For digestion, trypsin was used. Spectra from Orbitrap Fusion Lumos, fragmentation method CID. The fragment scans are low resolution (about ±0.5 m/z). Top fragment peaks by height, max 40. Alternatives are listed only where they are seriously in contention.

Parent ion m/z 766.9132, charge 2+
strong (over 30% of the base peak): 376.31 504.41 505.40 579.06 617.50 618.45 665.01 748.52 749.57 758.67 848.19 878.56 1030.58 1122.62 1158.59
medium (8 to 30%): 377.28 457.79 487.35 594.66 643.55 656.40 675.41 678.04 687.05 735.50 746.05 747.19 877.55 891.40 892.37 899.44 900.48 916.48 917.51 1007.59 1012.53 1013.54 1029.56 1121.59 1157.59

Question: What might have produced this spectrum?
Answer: LANIDEEMLQK[TMT6plex] (secure)

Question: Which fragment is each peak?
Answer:
376.31 y1
504.41 y2
617.50 y3
748.52 y4
877.55 y5
1121.59 y7
656.40 b6
916.48 b8
1029.56 b9
1157.59 b10
487.35 y2-17
899.44 b8-17
1012.53 b9-17
377.28 y1 M+1
505.40 y2 M+1

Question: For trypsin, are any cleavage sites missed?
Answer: No.

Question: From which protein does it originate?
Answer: Arginine--tRNA ligase, cytoplasmic (RARS1, P54136), residues 547 to 557.

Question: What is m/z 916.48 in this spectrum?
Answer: Peak m/z 916.48 -> b8: the first 8 residues (LANIDEEM), charge 1+.

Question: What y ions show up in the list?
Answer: y1, y2, y3, y4, y5 and y7.